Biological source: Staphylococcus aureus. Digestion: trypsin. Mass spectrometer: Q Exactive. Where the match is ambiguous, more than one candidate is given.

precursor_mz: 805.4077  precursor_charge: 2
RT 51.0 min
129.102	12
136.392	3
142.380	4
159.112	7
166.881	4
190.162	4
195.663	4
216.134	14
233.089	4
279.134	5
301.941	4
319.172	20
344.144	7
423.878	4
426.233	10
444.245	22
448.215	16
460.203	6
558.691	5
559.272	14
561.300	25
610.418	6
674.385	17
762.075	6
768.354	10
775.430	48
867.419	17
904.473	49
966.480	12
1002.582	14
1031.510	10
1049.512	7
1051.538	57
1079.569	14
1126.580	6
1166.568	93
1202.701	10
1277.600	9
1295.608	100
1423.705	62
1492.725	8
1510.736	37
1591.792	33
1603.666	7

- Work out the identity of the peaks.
  m/z 1295.608: y11
m/z 1166.568: y10
m/z 1423.705: y12
m/z 1051.538: y9
m/z 904.473: y8
m/z 775.430: y7
m/z 1510.736: y13
m/z 561.300: y5
m/z 444.245: b4
m/z 319.172: y3
m/z 674.385: y6
m/z 448.215: y4
m/z 559.272: b5
m/z 216.134: internal SK
m/z 1031.510: b9-H2O
m/z 426.233: b4-H2O
m/z 1277.600: y11-H2O
m/z 1492.725: y13-H2O
m/z 159.112: a2
m/z 1049.512: b9
m/z 460.203: b8-NH3^2+

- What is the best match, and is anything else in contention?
  * VSKEDFETILESGR: confident, 99%

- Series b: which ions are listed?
  b4, b5 and b9.

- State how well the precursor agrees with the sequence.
  The mass error is +0.8 ppm, as the calculated m/z is 805.4070.

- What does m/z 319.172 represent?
  Ion: y3. m/z: 319.172. Corresponds to the last 3 residues (SGR), charge 1+.